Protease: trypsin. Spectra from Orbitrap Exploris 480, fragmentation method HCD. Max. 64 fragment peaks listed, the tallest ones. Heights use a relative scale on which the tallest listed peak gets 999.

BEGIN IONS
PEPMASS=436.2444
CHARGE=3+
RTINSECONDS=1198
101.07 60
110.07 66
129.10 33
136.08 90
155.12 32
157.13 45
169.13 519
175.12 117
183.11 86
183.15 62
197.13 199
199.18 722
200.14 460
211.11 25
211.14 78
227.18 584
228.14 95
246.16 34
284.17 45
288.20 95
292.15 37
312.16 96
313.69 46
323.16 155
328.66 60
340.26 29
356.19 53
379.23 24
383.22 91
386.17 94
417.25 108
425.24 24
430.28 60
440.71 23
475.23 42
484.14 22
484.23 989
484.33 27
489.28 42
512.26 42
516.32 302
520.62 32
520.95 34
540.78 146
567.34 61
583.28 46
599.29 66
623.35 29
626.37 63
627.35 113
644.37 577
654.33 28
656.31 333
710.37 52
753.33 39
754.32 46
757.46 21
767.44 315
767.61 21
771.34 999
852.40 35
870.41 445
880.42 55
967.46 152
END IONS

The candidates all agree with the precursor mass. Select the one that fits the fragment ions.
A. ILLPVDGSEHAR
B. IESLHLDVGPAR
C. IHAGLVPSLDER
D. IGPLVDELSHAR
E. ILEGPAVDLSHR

Option A, ILLPVDGSEHAR.

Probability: 99%
Ion assignments: 175.12 is y1, 246.16 is y2, 383.22 is y3, 512.26 is y4, 599.29 is y5, 656.31 is y6, 328.66 is y6^2+, 771.34 is y7, 386.17 is y7^2+, 870.41 is y8, 967.46 is y9, 484.23 is y9^2+, 323.16 is y9^3+, 540.78 is y10^2+, 227.18 is b2, 340.26 is b3, 753.33 is y7-H2O, 754.32 is y7-NH3, 852.40 is y8-H2O, 475.23 is y9-H2O^2+, 199.18 is a2, 169.13 is internal PV-CO, 183.15 is internal LP-CO, 197.13 is internal PV, 211.14 is internal LP, 312.16 is internal PVD, 425.24 is internal LPVD, 110.07 is immonium H
Probably co-isolated: NLQVELR, charge 2, m/z 436.26; its peaks: 228.14 is b2, 288.20 is y2, 356.19 is b3, 417.25 is y3, 516.32 is y4, 644.37 is y5, 757.46 is y6